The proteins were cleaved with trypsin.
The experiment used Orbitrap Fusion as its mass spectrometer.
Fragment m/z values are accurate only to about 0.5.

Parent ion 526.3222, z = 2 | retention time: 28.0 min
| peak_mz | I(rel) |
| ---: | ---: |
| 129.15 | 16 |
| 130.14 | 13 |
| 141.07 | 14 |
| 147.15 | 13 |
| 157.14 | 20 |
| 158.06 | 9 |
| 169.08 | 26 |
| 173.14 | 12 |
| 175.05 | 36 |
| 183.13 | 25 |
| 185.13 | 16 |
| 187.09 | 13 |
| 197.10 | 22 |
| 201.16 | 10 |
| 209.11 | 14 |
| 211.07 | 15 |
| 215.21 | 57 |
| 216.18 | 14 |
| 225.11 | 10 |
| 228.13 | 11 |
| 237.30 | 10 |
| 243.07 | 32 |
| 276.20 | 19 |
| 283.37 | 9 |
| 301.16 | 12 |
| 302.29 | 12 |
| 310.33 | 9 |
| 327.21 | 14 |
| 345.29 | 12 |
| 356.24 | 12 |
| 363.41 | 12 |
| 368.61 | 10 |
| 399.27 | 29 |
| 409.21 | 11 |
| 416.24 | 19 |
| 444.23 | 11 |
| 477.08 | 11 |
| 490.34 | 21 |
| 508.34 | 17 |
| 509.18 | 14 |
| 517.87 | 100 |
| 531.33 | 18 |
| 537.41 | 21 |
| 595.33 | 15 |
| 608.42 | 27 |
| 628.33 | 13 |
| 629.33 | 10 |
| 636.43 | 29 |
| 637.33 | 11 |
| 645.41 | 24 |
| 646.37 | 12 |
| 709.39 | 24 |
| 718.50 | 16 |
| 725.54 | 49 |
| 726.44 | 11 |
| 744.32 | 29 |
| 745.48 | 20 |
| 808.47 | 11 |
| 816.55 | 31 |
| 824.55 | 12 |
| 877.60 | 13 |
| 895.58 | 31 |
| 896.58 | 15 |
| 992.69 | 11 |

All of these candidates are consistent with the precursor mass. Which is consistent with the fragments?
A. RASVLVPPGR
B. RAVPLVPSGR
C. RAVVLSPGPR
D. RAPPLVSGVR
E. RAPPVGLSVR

Pick B, RAVPLVPSGR.

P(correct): 99%
Marked peaks:
y1	175.05
y4	416.24
y6	628.33
y7	725.54
y7^2	363.41
y8	824.55
y9	895.58
b2	228.13
b3	327.21
b5	537.41
b6	636.43
b9	877.60
y1-H2O	157.14
y3-H2O	301.16
y4-NH3	399.27
b2-NH3	211.07
a1	129.15
b6 13C	637.33
y7 13C	726.44
y9 13C	896.58